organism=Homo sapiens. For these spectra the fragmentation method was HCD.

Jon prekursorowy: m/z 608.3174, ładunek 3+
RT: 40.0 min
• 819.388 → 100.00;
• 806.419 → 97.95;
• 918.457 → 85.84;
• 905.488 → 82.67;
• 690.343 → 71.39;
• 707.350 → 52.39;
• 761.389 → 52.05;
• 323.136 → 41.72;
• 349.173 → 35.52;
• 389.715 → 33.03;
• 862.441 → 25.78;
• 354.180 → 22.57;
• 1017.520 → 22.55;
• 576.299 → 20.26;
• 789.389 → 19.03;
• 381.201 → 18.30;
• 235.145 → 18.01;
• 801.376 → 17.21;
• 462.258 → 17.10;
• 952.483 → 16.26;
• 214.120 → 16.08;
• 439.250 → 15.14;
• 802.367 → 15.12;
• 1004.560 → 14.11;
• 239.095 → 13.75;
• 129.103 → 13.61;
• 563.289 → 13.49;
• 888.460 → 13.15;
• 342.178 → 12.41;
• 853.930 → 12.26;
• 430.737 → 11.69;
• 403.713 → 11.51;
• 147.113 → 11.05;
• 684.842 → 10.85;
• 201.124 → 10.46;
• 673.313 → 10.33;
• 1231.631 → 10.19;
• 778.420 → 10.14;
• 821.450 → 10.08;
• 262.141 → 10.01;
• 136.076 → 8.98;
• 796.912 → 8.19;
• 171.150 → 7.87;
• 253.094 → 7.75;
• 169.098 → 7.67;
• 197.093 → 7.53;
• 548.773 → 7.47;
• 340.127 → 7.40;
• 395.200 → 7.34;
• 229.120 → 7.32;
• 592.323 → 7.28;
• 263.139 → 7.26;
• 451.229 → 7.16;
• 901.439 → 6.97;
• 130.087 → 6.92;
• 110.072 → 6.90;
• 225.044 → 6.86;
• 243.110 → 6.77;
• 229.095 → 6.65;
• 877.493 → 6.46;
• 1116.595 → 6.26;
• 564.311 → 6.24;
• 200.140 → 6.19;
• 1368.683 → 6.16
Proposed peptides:
* VNQLHDVVVENNLSDK 99%
Molecular formula: C77H127N23O28 | Taxon: Homo sapiens | Precursor neutral mass: 1821.930 Da | Residues the ladder does not order: none
Peak identities:
immonium H	110.07
y1-H2O+	129.10
y1-NH3+	130.09
y1+	147.11
b2-NH3+	197.09
internal LS	201.12
b2+	214.12
internal NN	229.10
internal VE	229.12
internal NQ	243.11
internal HD	253.09
y2+	262.14
b3+	342.18
y3+	349.17
b6++	354.18
b7-NH3++	395.20
b7++	403.71
internal HDVV	451.23
y4+	462.26
y5+	576.30
b5+	592.32
y6-NH3+	673.31
y12++	684.84
y6+	690.34
b6+	707.35
a7+	778.42
b7-NH3+	789.39
y7-H2O+	801.38
y7-NH3+	802.37
b7+	806.42
y7+	819.39
y15-NH3++	853.93
y15++	862.44
a8+	877.49
b8-NH3+	888.46
b8+	905.49
y8+	918.46
b9+	1004.56
y9+	1017.52
y10+	1116.60
y11+	1231.63
y12+	1368.68